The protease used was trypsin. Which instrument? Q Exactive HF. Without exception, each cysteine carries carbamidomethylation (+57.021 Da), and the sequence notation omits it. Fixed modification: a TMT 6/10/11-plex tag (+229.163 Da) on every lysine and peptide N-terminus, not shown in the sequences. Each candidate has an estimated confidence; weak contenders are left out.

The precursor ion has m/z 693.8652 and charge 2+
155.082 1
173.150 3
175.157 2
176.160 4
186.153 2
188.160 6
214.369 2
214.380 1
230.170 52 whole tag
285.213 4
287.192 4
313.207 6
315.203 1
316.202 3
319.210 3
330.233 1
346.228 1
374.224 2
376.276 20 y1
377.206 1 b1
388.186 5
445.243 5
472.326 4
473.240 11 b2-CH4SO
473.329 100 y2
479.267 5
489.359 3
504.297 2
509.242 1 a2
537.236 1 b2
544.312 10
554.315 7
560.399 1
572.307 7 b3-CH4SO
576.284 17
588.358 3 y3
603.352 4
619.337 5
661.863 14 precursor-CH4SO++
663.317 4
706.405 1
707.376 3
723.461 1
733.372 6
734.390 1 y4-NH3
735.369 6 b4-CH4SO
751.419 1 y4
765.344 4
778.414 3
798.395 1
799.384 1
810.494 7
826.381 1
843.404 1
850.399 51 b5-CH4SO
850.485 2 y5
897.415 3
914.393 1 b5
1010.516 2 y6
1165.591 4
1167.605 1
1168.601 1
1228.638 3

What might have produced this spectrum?
M[Oxidation]CVYDPK
Assignment confidence: confident, 99%
Close rivals: none

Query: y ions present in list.
y1, y2, y3, y4, y5 and y6.